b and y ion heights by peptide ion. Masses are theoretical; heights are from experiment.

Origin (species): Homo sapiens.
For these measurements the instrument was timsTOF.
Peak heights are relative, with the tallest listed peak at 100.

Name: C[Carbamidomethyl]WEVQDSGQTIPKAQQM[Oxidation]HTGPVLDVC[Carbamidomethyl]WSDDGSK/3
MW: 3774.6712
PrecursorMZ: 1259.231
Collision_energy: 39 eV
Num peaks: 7
962.367 55 b8
1090.426 67 b9
1121.504 61 b19^2+
1150.015 100 b20^2+
1168.458 54 y10
1304.558 46 b11
1304.618 63 b23^2+

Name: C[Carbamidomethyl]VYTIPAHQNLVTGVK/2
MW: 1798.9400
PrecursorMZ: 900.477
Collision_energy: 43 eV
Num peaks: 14
260.106 82 b2
404.250 82 y4
423.170 83 b3
524.217 68 b4
637.301 57 b5
730.446 69 y7
805.391 71 b7
858.504 61 y8
942.450 62 b8
995.563 61 y9
1163.653 100 y11
1276.737 68 y12
1377.785 40 y13
1396.704 79 b12

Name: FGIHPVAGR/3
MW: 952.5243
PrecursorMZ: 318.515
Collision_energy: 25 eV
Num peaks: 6
303.178 45 y3
402.246 55 y4
403.735 37 y8^2+
455.240 23 b4
499.299 100 y5
636.358 46 y6

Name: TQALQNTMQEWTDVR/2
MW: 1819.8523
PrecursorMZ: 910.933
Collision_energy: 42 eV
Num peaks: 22
230.114 23 b2
274.187 21 y2
301.151 10 b3
389.214 10 y3
414.235 18 b4
490.262 18 y4
542.293 14 b5
656.336 23 b6
676.341 100 y5
757.384 9 b7
805.384 15 y6
888.424 18 b8
933.442 16 y7
1016.483 15 b9
1064.483 14 y8
1145.526 11 b10
1165.531 9 y9
1279.574 13 y10
1331.605 12 b11
1407.632 9 y11
1520.716 5 y12
1591.753 7 y13

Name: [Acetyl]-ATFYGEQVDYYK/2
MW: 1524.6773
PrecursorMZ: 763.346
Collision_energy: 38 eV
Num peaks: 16
215.103 23 b2
310.176 45 y2
362.171 100 b3
473.239 81 y3
588.266 69 y4
687.335 18 y5
711.298 56 b6
815.393 65 y6
839.357 42 b7
938.425 31 b8
944.436 32 y7
1001.457 75 y8
1053.452 24 b9
1164.521 30 y9
1311.589 41 y10
1412.637 49 y11

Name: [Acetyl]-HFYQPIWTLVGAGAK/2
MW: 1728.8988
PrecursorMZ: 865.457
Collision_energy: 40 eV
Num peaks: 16
327.145 45 b2
403.230 43 y5
490.208 100 b3
502.298 33 y6
615.382 59 y7
618.267 65 b4
715.320 46 b5
828.404 59 b6
902.509 38 y9
1014.483 33 b7
1112.646 56 y11
1115.531 29 b8
1240.705 32 y12
1327.683 30 b10
1403.768 40 y13
1455.742 31 b12